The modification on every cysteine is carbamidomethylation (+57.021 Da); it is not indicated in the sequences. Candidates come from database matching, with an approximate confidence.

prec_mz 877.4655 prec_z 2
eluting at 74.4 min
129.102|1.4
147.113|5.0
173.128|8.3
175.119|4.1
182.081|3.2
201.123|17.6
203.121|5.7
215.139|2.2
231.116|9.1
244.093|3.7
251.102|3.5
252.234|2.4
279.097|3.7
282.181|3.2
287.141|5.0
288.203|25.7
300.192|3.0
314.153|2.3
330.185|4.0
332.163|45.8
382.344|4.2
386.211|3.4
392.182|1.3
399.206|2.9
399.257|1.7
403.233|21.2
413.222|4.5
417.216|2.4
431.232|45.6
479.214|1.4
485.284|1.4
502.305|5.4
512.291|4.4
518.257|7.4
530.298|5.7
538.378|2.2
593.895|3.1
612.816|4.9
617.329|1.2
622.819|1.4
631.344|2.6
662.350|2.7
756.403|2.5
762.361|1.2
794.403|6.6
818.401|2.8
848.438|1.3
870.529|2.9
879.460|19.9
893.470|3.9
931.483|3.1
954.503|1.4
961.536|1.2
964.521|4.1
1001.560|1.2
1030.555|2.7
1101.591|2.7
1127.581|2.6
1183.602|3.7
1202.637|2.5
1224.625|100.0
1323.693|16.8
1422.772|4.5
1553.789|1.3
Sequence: SIMVVPYAVYLN(+0.98)DIR - near certain, 99%
Modified residues: deamidation on N12
Formula: C81H128N18O23S
Theoretical neutral mass: 1752.9120 Da
Explained intensity: 76%
Bond coverage: 12 of 14
From protein: Sll1306 protein (sll1306, P73597)
Position in protein: 218-232
Measured neutral mass: 1752.916 Da
Peak identities: 1224.625 (y10), 332.163 (b3), 431.232 (b4), 288.203 (y2), 403.233 (y3), 201.123 (b2), 1323.693 (y11), 231.116 (MV internal), 173.128 (a2), 518.257 (y4), 794.403 (y6), 530.298 (b5), 203.121 (MV-CO internal), 502.305 (a5), 612.816 (y10++), 1422.772 (y12), 413.222 (b4-H2O), 512.291 (b5-H2O), 175.119 (y1), 330.185 (MVV internal), 893.470 (y7), 662.350 (y11++), 631.344 (y5), 1127.581 (y9), 314.153 (b3-H2O), 1553.789 (y13), 392.182 (YLN(+0.98) internal)

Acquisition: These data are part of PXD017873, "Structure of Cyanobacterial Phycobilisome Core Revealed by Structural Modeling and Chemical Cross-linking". The origin of the sample is Synechocystis sp. PCC 6803 substr. GT-S. The protease used was trypsin. Note that the instrument was Q Exactive HF.